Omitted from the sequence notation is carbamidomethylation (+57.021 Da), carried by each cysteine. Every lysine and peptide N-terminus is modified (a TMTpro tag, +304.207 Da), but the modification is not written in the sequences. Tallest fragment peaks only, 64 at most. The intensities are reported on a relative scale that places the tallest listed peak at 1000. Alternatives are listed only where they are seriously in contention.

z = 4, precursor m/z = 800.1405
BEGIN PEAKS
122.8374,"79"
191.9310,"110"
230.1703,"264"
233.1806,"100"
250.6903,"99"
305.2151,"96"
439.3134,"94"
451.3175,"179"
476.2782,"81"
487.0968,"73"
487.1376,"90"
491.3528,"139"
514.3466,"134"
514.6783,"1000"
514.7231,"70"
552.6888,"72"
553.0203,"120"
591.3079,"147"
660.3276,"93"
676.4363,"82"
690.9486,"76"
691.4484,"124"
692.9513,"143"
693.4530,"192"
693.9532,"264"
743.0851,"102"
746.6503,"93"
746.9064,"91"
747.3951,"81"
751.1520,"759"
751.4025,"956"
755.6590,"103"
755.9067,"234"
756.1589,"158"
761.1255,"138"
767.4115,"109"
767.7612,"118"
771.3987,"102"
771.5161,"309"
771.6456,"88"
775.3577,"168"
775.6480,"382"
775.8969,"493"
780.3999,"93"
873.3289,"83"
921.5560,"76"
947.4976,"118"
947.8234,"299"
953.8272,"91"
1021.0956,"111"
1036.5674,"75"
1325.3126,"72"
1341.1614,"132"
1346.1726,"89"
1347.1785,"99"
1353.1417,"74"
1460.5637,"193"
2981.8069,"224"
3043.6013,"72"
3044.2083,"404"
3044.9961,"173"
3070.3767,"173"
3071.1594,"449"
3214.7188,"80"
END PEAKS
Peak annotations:
y1 451.32
y3+++ 439.31
y5++ 771.52
y5+++ 514.68
y6+++ 553.02
b2 476.28
b3 591.31
b5 873.33
y10-H3PO4++ 1021.10
y15-NH3++ 1353.14
b4-H3PO4 660.33
b5-H3PO4 775.36
parent-H3PO4++++ 775.65
intact tag 305.22
parent-H3PO4++++ M+1 775.90
Ranked matches: {"GNDS(ph)DGEAES(ph)DDPEKKK": 0.99}
Molecular formula: C103[13C]28H215N25[15N]8O53P2; Precursor mass error: +0.3 ppm; Matched intensity: 30%; Bond coverage: 7 of 16; Protein match: Vacuolar protein sorting-associated protein 4B (Vps4b, P46467); Protein's organism: Mus musculus; Neutral mass: 3196.533 Da

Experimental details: Material from Mus musculus was analysed. The sample: material: whole brain; time: postnatal day 21; extract: phosphopeptide immunoaffinity enrichment. Proteolytic enzyme: trypsin. The instrument in this experiment was Orbitrap Fusion; ions were fragmented by HCD.